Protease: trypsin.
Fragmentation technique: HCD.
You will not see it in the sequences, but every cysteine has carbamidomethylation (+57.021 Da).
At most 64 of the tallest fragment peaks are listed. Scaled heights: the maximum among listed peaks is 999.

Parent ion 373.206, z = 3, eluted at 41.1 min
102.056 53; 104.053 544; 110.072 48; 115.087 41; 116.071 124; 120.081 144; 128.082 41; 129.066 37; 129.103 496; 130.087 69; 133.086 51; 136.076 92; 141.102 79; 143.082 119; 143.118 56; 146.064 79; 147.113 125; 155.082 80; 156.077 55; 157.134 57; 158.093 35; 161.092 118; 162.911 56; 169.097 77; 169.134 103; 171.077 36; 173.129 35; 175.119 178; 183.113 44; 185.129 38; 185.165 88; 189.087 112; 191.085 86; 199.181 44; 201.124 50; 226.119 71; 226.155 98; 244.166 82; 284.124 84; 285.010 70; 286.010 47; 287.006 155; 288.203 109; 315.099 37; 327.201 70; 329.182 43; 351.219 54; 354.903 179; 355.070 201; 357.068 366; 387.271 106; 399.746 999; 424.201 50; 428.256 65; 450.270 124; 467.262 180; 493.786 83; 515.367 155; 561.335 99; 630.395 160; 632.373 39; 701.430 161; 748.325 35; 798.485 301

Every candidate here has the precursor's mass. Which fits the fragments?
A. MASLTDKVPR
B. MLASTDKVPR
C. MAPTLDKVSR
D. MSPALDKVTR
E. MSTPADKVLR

The answer is E. Matched b and y fragment ions: 2 for A, 2 for B, 2 for C, 3 for D and 11 for E.

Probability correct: 99%
Peak assignments:
y(1)	175.12
y(2)	288.20
y(3)	387.27
y(4)	515.37
y(5)	630.40
y(6)	701.43
y(6)++	351.22
y(7)	798.49
y(7)++	399.75
y(8)++	450.27
y(9)++	493.79
y(1)-NH3	158.09
a(2)	191.09
internal PA-CO	141.10
internal ST-CO	161.09
internal PA	169.10
internal ST-H2O	171.08
internal ST	189.09
internal PAD	284.12
imm. M	104.05